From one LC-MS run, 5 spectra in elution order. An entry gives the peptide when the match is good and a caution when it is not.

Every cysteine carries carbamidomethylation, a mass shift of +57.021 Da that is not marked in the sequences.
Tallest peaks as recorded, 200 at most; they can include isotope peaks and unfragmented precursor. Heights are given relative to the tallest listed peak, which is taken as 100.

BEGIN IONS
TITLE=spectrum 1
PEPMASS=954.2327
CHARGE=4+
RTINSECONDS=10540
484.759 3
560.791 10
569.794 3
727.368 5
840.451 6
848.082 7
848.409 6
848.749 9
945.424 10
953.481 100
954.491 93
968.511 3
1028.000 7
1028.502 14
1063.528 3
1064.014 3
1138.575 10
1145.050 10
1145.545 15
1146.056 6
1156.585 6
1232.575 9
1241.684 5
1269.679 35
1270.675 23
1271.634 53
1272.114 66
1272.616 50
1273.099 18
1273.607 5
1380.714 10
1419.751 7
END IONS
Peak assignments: 1380.714 y_13, 1028.000 y_20(2+), 1063.528 y_21(2+), 1145.050 y_22(2+), 1271.634 y_25(2+), 848.082 y_25(3+), 727.368 b_6, 840.451 b_7, 968.511 b_8, 484.759 b_8(2+), 1156.585 b_10, 1269.679 b_11, 1138.575 b_10-H2O, 569.794 b_10-H2O(2+), 1241.684 a_11, 953.481 p(4+), 848.409 y_25(3+) 13C, 848.749 y_25(3+) 13C2, 1028.502 y_20(2+) 13C, 1145.545 y_22(2+) 13C, 1146.056 y_22(2+) 13C2, 1270.675 b_11 13C
Sequence: IRVDENLQTSLPGVYAGGDCTALGQDLTVQAVQHGK selected as M+3 [0.90]

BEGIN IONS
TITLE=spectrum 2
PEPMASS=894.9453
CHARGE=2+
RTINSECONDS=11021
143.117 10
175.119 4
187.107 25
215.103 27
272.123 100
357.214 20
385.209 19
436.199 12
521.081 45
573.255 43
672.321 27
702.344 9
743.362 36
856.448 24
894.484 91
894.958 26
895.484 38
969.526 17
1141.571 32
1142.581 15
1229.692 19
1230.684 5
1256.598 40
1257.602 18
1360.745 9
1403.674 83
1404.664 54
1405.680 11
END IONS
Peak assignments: 175.119 y_1, 436.199 y_3, 573.255 y_4, 672.321 y_5, 743.362 y_6, 856.448 y_7, 969.526 y_8, 1141.571 y_10, 1256.598 y_11, 1403.674 y_12, 702.344 y_12(2+), 215.103 b_2, 272.123 b_3, 385.209 b_4, 187.107 a_2, 357.214 a_4, 1142.581 y_10 13C, 1257.602 y_11 13C
Sequence: DVGIFDGDLLAVHTCR selected as M+1 [0.99]

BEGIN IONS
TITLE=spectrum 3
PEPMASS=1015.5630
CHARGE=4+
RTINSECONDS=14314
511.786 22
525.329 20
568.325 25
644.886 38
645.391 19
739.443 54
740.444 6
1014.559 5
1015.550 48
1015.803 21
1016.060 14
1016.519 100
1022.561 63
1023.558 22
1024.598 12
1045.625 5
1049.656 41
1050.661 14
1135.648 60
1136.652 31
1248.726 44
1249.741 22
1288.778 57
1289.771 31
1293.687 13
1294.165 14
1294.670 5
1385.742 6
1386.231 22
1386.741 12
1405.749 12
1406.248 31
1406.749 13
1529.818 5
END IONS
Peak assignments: 1049.656 y_9, 525.329 y_9(2+), 1288.778 y_12, 644.886 y_12(2+), 1405.749 y_25(2+), 739.443 b_6, 1022.561 b_9, 511.786 b_9(2+), 1135.648 b_10, 568.325 b_10(2+), 1248.726 b_11, 1293.687 b_22(2+), 1385.742 b_24(2+), 645.391 y_12(2+) 13C, 740.444 b_6 13C, 1023.558 b_9 13C, 1050.661 y_9 13C, 1136.652 b_10 13C, 1289.771 y_12 13C, 1406.248 y_25(2+) 13C, 1406.749 y_25(2+) 13C2
Sequence: IINREIPADIIYEDDQILAFKDIAPAAPVHFLVIPK selected as M+1 [0.45]; IINREIPADIIYEDDQ[Deamidated]ILAFKDIAPAAPVHFLVIPK [0.15]; something unlisted [0.40]
Deamidation and a 13C precursor both add about 1 Da.

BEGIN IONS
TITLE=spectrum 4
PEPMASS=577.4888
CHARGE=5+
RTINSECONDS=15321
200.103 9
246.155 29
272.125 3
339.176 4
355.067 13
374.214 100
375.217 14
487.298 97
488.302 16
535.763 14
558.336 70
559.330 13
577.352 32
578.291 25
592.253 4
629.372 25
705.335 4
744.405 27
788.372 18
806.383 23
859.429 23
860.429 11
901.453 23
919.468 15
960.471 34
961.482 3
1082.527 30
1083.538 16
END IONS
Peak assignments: 246.155 y_2, 374.214 y_3, 487.298 y_4, 558.336 y_5, 629.372 y_6, 744.405 y_7, 859.429 y_8, 960.471 y_9, 592.253 b_5, 705.335 b_6, 806.383 b_7, 919.468 b_8, 1082.527 b_9, 535.763 y_10-H2O(2+), 788.372 b_7-H2O, 901.453 b_8-H2O, 200.103 int. AQ, 272.125 int. AEA, 375.217 y_3 13C, 488.302 y_4 13C, 860.429 y_8 13C, 961.482 y_9 13C, 1083.538 b_9 13C
Sequence: GSHFYLTLYWAEALAAQTDDAALQAR selected as M+1 [0.99]

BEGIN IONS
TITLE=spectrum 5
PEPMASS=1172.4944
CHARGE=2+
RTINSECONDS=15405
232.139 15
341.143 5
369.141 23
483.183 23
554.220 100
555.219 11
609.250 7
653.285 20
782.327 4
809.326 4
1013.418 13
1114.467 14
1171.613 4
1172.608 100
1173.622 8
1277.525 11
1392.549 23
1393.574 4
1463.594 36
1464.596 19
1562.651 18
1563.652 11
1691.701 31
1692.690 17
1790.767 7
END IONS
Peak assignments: 232.139 y_2, 609.250 y_5, 809.326 y_7, 1013.418 y_9, 1114.467 y_10, 1277.525 y_11, 1392.549 y_12, 1463.594 y_13, 1562.651 y_14, 1691.701 y_15, 1790.767 y_16, 369.141 b_4, 483.183 b_5, 554.220 b_6, 653.285 b_7, 782.327 b_8, 341.143 a_4, 555.219 b_6 13C, 1464.596 y_13 13C, 1563.652 y_14 13C, 1692.690 y_15 13C
Sequence: DN[Ammonia-loss]GVNAVEVADYTGFAEMMDGR [0.65]; DNGVN[Ammonia-loss]AVEVADYTGFAEMMDGR [0.05]; something unlisted [0.30]
Too few site-determining ions to place the modification firmly.

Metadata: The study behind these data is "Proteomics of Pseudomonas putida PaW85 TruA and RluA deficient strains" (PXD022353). The sample material stems from Pseudomonas putida KT2440. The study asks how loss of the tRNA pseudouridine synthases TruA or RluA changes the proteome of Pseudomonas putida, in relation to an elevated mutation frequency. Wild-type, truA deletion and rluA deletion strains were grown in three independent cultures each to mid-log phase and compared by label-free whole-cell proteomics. Enzyme: trypsin. Spectra were acquired on LTQ Orbitrap XL.